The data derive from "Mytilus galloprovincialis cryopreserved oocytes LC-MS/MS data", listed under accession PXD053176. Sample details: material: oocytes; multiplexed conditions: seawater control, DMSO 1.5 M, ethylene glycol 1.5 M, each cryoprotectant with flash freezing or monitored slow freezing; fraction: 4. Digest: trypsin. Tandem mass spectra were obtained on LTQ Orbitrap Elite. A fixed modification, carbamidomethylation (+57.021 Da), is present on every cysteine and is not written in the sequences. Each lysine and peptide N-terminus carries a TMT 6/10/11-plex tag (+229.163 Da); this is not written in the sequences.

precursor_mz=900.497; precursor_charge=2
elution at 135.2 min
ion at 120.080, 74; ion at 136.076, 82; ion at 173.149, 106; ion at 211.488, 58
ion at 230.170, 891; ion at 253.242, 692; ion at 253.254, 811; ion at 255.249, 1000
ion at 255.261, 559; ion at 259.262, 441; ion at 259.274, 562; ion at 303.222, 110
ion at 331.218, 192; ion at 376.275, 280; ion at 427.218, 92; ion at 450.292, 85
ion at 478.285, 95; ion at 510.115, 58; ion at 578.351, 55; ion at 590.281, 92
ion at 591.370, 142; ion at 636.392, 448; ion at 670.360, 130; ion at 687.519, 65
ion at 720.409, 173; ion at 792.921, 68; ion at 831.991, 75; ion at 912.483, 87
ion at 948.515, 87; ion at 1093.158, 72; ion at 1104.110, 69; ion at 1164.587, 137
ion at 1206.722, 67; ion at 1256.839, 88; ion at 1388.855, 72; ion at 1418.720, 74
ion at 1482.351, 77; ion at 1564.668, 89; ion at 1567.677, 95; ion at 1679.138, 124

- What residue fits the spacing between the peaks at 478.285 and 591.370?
  gap=113.085; residue=leucine or isoleucine (L/I); residue mass=113.084

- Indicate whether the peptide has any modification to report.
  No, none to report.

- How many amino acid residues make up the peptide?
  The peptide is 11 residues long.

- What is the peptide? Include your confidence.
  TFLEVETDPYK
Match confidence: 99%

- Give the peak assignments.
  376.275 = y1+ +K, 636.392 = y3+ +PY, 331.218 = b1+ +T, 478.285 = b2+ +F, 591.370 = b3+ +L, 720.409 = b4+ +E, 948.515 = b6+ +VE, 1164.587 = b8+ +TD, 303.222 = a1+, 450.292 = a2+, 120.080 = immonium F, 136.076 = immonium Y, 230.170 = tag ion

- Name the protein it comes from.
  Large ribosomal subunit protein mL54 (MGAL_10B057115, A0A8B6EVT5), residues 47 to 57.

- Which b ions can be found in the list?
  b1, b2, b3, b4, b6 and b8.

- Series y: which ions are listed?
  y1 and y3.